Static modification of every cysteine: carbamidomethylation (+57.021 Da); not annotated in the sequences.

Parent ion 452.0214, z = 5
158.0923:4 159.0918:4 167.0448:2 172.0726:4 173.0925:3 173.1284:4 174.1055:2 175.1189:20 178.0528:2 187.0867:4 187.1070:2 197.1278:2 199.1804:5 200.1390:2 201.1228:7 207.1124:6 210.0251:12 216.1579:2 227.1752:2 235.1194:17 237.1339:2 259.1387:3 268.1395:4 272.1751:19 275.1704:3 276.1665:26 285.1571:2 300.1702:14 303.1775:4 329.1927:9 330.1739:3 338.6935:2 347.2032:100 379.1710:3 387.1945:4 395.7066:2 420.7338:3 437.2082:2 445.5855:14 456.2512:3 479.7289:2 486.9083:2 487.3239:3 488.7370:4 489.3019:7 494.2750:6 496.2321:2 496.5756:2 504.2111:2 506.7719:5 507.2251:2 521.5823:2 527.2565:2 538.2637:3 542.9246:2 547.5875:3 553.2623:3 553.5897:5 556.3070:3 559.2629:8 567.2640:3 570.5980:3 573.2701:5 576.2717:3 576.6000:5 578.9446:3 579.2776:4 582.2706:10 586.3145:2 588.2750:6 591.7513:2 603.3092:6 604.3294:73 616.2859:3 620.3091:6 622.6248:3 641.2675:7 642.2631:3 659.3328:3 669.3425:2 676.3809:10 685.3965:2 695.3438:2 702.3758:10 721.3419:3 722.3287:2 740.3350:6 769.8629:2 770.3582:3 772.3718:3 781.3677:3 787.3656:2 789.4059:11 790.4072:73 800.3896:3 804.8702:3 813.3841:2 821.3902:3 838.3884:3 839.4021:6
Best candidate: HPGSFDVVHVKDAN[Deamidated]GNSFATR
Assignment confidence: 85%
Modified residues: deamidation on N14
Formula: C98H146N30O32
Precursor error: -0.6 ppm
Cleavages seen: 13 of 20
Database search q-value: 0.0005
Neutral mass: 2255.071 Da
Ion assignments:
| m/z | ion |
|---|---|
| 158.0923 | y1-NH3 |
| 174.1055 | y3++ |
| 175.1189 | y1 |
| 235.1194 | b2 |
| 259.1387 | y2-NH3 |
| 276.1665 | y2 |
| 329.1927 | y3-H2O |
| 330.1739 | y3-NH3 |
| 347.2032 | y3 |
| 379.1710 | b4 |
| 479.7289 | b9-H2O++ |
| 488.7370 | b9++ |
| 494.2750 | y4 |
| 504.2111 | internal-PGSFD |
| 538.2637 | b10++ |
| 559.2629 | b16+++ |
| 582.2706 | y11-H2O++ |
| 588.2750 | b17+++ |
| 641.2675 | b6 |
| 695.3438 | y6 |
| 722.3287 | b7-H2O |
| 740.3350 | b7 |
| 772.3718 | b15-H2O++ |
| 781.3677 | b15++ |
| 821.3902 | b8-H2O |
| 838.3884 | b16++ |
| 839.4021 | b8 |

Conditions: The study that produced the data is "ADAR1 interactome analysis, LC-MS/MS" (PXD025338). Sample: Homo sapiens. The digesting enzyme was trypsin. Instrument = Q Exactive; fragmentation = HCD.